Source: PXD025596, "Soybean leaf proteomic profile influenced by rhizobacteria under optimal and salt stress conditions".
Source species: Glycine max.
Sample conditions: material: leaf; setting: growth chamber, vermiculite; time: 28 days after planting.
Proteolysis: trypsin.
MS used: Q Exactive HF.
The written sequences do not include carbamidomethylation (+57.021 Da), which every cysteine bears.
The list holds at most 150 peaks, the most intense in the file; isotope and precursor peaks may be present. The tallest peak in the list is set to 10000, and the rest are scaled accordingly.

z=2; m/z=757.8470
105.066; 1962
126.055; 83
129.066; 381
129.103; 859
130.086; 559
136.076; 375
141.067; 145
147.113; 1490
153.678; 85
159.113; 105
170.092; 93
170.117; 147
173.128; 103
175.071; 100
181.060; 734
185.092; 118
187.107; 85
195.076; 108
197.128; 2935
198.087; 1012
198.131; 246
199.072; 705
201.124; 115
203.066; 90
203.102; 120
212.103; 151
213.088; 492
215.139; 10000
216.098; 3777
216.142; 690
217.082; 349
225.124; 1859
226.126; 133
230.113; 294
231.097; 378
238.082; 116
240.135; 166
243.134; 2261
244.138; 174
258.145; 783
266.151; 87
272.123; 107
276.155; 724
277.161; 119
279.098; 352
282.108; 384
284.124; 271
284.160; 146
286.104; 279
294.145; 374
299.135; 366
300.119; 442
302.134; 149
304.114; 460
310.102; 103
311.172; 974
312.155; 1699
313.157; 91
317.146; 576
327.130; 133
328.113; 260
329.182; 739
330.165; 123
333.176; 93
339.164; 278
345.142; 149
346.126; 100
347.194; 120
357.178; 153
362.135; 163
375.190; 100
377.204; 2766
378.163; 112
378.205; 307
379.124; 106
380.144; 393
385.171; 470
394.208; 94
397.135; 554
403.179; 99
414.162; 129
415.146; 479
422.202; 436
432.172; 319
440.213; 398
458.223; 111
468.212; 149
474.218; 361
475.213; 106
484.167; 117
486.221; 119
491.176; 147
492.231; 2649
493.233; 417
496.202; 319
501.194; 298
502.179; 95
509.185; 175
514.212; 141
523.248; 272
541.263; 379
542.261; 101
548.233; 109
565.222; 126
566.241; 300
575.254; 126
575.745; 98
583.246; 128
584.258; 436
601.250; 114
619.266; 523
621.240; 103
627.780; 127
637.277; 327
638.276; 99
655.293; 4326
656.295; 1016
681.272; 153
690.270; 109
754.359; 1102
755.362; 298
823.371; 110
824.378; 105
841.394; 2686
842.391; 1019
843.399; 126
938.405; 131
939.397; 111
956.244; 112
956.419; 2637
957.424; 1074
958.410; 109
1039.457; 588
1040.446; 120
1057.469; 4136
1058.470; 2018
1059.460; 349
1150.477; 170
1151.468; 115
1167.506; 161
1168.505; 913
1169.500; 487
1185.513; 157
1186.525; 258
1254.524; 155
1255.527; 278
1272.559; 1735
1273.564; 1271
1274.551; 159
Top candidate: ELSQTDSVYDTEK [near certain]
Calculated mass: 1513.6784 Da; Intensity explained: 80%
Peaks accounted for: 129.103 is y1-18; 130.086 is y1-17; 136.076 is immonium Y; 147.113 is y1; 159.113 is int. SV-28; 173.128 is int. LS-28; 175.071 is int. DS-28; 187.107 is int. SV; 198.087 is int. SQ-18; 199.072 is int. TD-18; 201.124 is int. LS; 203.066 is int. DS; 203.102 is int. TE-28; 212.103 is int. QT-18; 213.088 is int. TE-18; 215.139 is a2; 216.098 is int. SQ; 216.142 is a2 M+1; 217.082 is int. TD; 225.124 is b2-18; 226.126 is b2-18 M+1; 230.113 is int. QT; 231.097 is int. TE; 243.134 is b2; 244.138 is b2 M+1; 258.145 is y2-18; 276.155 is y2; 277.161 is y2 M+1; 279.098 is int. YD; 284.124 is int. DSV-18; 286.104 is int. TDS-18; 299.135 is int. SQT-18; 302.134 is int. DSV; 304.114 is int. TDS; 311.172 is int. LSQ-18; 312.155 is b3-18; 313.157 is b3-18 M+1; 317.146 is int. SQT; 327.130 is int. QTD-18; 328.113 is int. DTE-18; 329.182 is int. LSQ; 330.165 is b3; 345.142 is int. QTD; 346.126 is int. DTE; 362.135 is int. YDT-18; 377.204 is y3; 378.163 is int. VYD; 378.205 is y3 M+1; 380.144 is int. YDT; 403.179 is int. TDSV; 432.172 is int. SQTD; 440.213 is b4-18; 458.223 is b4; 474.218 is y4-18; 492.231 is y4; 493.233 is y4 M+1; 509.185 is int. YDTE; 541.263 is b5-18; 584.258 is y10-18^2; 627.780 is y11-18^2; 637.277 is y5-18; 638.276 is y5-18 M+1; 655.293 is y5; 656.295 is y5 M+1; 754.359 is y6; 755.362 is y6 M+1; 841.394 is y7; 842.391 is y7 M+1; 843.399 is y7 M+2; 938.405 is y8-18; 939.397 is y8-17; 956.419 is y8; 957.424 is y8 M+1; 1039.457 is y9-18; 1040.446 is y9-17; 1057.469 is y9; 1058.470 is y9 M+1; 1167.506 is y10-18; 1168.505 is y10-17; 1169.500 is y10-17 M+1; 1255.527 is y11-17; 1272.559 is y11; 1273.564 is y11 M+1